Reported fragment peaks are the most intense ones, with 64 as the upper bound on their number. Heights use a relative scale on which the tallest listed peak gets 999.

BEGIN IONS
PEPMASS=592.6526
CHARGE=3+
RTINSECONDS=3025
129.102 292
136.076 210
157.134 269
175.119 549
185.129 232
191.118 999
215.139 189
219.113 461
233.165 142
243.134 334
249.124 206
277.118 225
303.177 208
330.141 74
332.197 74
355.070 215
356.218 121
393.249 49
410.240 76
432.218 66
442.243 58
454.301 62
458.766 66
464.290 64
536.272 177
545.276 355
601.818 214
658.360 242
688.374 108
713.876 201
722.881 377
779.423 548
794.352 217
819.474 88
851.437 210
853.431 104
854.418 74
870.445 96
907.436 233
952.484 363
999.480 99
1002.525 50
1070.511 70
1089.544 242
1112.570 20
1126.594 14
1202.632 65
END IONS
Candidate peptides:
1. AFLEILHTYQKEQR - almost certain, 99%
Molecular formula: C81H126N22O23
Precursor error: -0.4 ppm
Explained intensity: 67%
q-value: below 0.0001
Organism: Mus musculus
Measured neutral mass: 1774.936 Da
Ions assigned: 175.119 is y1; 303.177 is y2; 432.218 is y3; 688.374 is y5; 851.437 is y6; 952.484 is y7; 1089.544 is y8; 545.276 is y8^2+; 1202.632 is y9; 601.818 is y9^2+; 658.360 is y10^2+; 722.881 is y11^2+; 779.423 is y12^2+; 219.113 is b2; 332.197 is b3; 536.272 is y8-H2O^2+; 713.876 is y11-H2O^2+; 191.118 is a2; 215.139 is internal-LE-CO; 243.134 is internal-LE; 356.218 is internal-LEI; 136.076 is imm. Y

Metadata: Sampled organism(s): Mus musculus. Sample details: material: nuclear extract; extract: GFP-trap immunoprecipitate. The digesting enzyme was trypsin. Note that the data were acquired on Q Exactive HF-X with HCD fragmentation.